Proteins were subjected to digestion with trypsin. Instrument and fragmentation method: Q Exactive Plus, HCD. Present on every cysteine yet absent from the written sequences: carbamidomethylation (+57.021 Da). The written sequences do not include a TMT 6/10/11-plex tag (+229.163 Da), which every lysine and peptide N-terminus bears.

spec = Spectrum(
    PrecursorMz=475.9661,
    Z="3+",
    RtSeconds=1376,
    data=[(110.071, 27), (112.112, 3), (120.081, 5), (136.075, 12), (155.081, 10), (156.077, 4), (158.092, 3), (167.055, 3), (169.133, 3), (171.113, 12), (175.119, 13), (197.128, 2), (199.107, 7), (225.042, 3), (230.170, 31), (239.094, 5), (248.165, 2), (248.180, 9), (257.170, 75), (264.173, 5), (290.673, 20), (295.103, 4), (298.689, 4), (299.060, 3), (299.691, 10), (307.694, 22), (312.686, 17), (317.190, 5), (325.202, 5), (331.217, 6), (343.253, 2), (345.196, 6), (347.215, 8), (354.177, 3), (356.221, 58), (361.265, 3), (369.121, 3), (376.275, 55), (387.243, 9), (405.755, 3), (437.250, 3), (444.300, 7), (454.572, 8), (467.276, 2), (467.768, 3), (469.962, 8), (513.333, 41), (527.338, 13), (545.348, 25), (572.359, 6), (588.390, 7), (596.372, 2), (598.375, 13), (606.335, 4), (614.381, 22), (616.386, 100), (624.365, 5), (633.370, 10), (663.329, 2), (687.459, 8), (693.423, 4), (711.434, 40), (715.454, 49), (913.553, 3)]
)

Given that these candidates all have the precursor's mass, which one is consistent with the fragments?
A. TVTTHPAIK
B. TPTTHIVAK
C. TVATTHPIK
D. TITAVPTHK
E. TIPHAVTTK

Answer: D
Matched b and y fragment ions: 2 for A, 2 for B, 2 for C, 14 for D and 3 for E.

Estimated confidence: secure, 99%
Explained peaks:
ion	m/z
y1	376.275
y2	513.333
y2 2+	257.170
y3	614.381
y3 2+	307.694
y4	711.434
y4 2+	356.221
y5 2+	405.755
b1	331.217
b2	444.300
b3	545.348
b4	616.386
b5	715.454
b7	913.553
y3-H2O	596.372
y3-H2O 2+	298.689
y4-H2O	693.423
y4-H2O 2+	347.215
b3-H2O	527.338
b4-H2O	598.375
a4	588.390
a5	687.459
precursor-H2O 3+	469.962
int VP-CO	169.133
int AV	171.113
int VP	197.128
int PT	199.107
imm H	110.071
cleaved tag	230.170